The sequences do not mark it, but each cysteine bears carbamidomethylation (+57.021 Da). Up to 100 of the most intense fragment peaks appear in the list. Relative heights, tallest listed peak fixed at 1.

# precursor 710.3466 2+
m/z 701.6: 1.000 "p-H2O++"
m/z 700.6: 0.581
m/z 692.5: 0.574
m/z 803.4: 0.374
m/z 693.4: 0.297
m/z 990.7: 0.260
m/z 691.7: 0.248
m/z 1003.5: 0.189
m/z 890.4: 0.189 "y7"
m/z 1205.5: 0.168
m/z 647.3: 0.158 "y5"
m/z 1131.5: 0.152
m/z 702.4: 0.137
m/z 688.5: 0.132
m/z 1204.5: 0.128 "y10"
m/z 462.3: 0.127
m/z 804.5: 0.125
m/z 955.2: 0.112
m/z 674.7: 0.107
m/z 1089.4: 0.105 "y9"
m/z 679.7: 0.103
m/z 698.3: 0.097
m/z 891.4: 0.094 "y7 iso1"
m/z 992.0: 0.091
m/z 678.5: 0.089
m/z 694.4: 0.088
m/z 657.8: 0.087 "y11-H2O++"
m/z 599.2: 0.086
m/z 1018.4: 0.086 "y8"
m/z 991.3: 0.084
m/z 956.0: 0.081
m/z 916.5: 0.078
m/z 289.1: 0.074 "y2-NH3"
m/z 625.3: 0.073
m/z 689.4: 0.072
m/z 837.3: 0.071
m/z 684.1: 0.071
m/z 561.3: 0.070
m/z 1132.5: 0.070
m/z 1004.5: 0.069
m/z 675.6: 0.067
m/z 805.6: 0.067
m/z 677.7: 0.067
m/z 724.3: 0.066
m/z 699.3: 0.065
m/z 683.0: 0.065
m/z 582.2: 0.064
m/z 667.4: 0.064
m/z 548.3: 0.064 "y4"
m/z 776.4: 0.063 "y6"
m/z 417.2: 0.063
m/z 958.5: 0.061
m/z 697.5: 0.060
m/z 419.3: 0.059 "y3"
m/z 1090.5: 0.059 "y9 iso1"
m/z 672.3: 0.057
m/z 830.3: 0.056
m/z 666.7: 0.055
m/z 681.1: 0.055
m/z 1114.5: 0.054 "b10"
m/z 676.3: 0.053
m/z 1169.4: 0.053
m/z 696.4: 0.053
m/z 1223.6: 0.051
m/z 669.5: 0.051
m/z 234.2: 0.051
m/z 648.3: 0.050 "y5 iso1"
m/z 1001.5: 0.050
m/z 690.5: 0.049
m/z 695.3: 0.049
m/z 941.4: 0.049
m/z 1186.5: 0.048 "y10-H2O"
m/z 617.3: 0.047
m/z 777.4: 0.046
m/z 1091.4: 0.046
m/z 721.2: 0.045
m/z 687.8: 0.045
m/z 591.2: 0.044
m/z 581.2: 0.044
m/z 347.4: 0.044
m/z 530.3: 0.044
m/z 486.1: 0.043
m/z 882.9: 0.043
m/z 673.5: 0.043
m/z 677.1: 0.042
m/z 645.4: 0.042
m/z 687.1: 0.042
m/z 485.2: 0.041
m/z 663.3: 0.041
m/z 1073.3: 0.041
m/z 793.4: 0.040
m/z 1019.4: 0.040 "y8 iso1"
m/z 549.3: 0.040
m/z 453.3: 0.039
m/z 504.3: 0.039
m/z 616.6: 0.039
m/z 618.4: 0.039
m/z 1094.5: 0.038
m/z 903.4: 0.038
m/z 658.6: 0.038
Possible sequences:
* SKDAQNEVELMR [very strong, 99%]
PTMs: none | Chemical formula: C57H98N18O22S | Cleavages seen: 9 of 11 | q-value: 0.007 | Measured neutral mass: 1418.679 Da

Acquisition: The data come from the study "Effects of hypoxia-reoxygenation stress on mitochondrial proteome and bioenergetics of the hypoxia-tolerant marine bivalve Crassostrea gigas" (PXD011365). The sample was sourced from Magallana gigas. Experimental condition: material: gill mitochondria; extract: phosphoprotein-enriched mitochondrial proteins. Enzymatic digestion was performed using trypsin. Fragment m/z values are accurate only to about 0.5.